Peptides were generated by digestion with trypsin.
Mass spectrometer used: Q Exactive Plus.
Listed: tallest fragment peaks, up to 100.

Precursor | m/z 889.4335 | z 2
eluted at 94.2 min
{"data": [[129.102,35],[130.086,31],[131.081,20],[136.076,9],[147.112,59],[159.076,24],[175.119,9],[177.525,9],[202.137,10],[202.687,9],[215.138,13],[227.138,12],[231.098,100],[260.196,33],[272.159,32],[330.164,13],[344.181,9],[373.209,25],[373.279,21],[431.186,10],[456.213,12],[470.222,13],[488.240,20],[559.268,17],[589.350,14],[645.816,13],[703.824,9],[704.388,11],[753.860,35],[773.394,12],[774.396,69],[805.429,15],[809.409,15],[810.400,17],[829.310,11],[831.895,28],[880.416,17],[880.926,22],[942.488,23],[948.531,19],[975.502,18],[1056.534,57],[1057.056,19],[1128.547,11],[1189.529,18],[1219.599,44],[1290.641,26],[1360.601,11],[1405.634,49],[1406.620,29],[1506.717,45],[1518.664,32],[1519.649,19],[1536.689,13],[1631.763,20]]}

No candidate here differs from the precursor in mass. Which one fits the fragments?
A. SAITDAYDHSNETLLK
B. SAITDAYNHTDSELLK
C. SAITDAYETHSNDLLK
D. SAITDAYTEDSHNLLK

Choose B, SAITDAYNHTDSELLK. Count of matched b and y ions: 18 for A, 23 for B, 18 for C and 18 for D.

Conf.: 99%
What each peak is: 147.112: y1 | 1056.534: y9 | 1405.634: y12 | 1506.717: y13 | 1219.599: y10 | 129.102: y1-H2O | 753.860: y13^2+ | 260.196: y2 | 1518.664: b14 | 272.159: b3 | 130.086: y1-NH3 | 1290.641: y11 | 373.209: b4 | 159.076: b2 | 942.488: y8 | 880.926: precursor-NH3^2+ | 373.279: y3 | 1631.763: b15 | 488.240: b5 | 131.081: a2 | 1189.529: b11 | 880.416: precursor-H2O^2+ | 810.400: y14^2+ | 559.268: b6 | 805.429: y7 | 589.350: y5 | 215.138: int IT | 330.164: int ITD | 645.816: y11^2+ | 470.222: b5-H2O | 704.388: y6 | 136.076: immonium Y